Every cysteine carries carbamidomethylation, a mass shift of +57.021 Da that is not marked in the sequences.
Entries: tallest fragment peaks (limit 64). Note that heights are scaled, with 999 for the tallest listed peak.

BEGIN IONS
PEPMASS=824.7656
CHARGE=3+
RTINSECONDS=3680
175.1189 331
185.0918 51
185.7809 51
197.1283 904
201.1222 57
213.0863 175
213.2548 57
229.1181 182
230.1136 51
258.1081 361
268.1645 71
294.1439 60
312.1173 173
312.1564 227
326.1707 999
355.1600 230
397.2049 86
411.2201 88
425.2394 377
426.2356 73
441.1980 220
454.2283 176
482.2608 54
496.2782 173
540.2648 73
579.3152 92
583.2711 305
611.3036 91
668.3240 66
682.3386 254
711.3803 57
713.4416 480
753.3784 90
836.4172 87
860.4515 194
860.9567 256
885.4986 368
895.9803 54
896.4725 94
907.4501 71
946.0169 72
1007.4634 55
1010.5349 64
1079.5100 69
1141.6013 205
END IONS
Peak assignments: y1 +R (175.1189) | y6 (713.4416) | y8 +GD (885.4986) | y11 +AAN (1141.6013) | y17^2 (860.4515) | y18^2 +A (895.9803) | b3 +AAD (258.1081) | b4 +P (355.1600) | b5 +V (454.2283) | b6 +E (583.2711) | b7 +V (682.3386) | b8 +A (753.3784) | a3 (230.1136) | a5 (426.2356) | internal VAP (268.1645) | internal DPV (312.1564) | internal PVE (326.1707) | internal EVAP (397.2049) | internal PVVD (411.2201) | internal PVEV (425.2394) | internal DPVE (441.1980) | internal PVVDA (482.2608) | internal PVEVA (496.2782) | internal PAPVVD (579.3152) | y17^2 M+1 (860.9567)
Sequence: AADPVEVAPAPVVDAANGDAPLTRR
Probability correct: 0.90
Chemical formula: C106H174N32O36
Monoisotopic mass: 2471.2769 Da
Backbone bonds with an ion: 10 of 24
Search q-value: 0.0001
Order not shown by the fragments: A1-D3, P9-D14, A15-N17, G18-D19, A20-R24

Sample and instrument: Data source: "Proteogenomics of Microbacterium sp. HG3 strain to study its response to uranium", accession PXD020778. The biological material was derived from Microbacterium sp. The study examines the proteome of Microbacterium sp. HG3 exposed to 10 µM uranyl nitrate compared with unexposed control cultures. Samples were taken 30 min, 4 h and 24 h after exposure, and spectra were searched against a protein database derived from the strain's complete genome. The proteins had been digested by trypsin. Tandem mass spectra were obtained on Q Exactive HF.